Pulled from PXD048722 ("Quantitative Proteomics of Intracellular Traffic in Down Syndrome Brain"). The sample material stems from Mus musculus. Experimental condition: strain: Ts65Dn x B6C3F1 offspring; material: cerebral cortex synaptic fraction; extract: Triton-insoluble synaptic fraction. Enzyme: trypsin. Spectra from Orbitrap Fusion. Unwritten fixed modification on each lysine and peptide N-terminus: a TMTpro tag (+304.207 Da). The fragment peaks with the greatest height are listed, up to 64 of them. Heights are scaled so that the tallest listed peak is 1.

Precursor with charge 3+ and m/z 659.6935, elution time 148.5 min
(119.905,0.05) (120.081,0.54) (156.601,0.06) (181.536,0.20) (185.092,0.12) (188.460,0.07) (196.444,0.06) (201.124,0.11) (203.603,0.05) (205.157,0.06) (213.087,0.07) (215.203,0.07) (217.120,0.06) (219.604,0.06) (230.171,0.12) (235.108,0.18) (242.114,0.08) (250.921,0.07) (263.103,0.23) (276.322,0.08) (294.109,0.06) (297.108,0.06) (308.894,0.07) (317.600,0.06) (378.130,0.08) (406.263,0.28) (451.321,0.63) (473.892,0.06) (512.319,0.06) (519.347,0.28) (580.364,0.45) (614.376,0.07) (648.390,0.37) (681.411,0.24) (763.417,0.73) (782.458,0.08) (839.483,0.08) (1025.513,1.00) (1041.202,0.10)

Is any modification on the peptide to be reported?
The answer is no.

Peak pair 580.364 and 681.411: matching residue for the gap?
Observed difference: 101.047. Matching residue: threonine (T). Residue mass: 101.048.

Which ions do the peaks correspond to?
b_6+ 1025.51, b_4+ 763.42, y_1+ 451.32, imm(F) 120.08, y_2+ 580.36, b_3+ 648.39, b_1+ 406.26, b_2+ 519.35, y_3+ 681.41, int DF 263.10, int DF-CO 235.11, int DFD 378.13, y_5+ 839.48, y_4+ 782.46

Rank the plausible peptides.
{"TLEDFDLGTTEK": 0.99}

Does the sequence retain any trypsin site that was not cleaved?
There are none.

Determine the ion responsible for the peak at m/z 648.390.
m/z: 648.390 | Ion: b_3+ | Description: the first 3 residues (TLE), charge 1+

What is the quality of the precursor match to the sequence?
Calc. m/z 659.6939, error -0.6 ppm.

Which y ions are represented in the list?
y1, y2, y3, y4 and y5.